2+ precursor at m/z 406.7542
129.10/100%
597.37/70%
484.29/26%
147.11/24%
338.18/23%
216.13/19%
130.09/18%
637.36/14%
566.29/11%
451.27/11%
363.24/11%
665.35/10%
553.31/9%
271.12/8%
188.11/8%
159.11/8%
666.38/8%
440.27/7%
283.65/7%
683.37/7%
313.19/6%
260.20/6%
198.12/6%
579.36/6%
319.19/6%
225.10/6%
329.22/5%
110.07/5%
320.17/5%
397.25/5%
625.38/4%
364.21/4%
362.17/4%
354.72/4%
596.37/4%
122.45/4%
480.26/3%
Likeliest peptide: SKISHIK 99%
Error: +2.8 ppm
Order taken from the database: none
Fragment annotation: H immonium = 110.07, y1-18 = 129.10, y1-17 = 130.09, y1 = 147.11, b2-18 = 198.12, b2 = 216.13, int SH = 225.10, y2 = 260.20, int ISH-18 = 320.17, b3 = 329.22, int ISH = 338.18, y6-17(2+) = 354.72, y6(2+) = 363.24, y3 = 397.25, int ISHI = 451.27, y4 = 484.29, b5 = 553.31, y5-18 = 579.36, y5 = 597.37, b6 = 666.38

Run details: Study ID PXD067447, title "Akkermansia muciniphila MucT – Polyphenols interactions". Organism: Akkermansia muciniphila ATCC BAA-835. Sample details: strain: MucT (ATCC BAA-835); material: cells; medium: basal medium; treatment: vehicle control; time: 21 h. Enzyme used for proteolysis: trypsin. Instrument used: Orbitrap Exploris 480. Fragmentation used: HCD.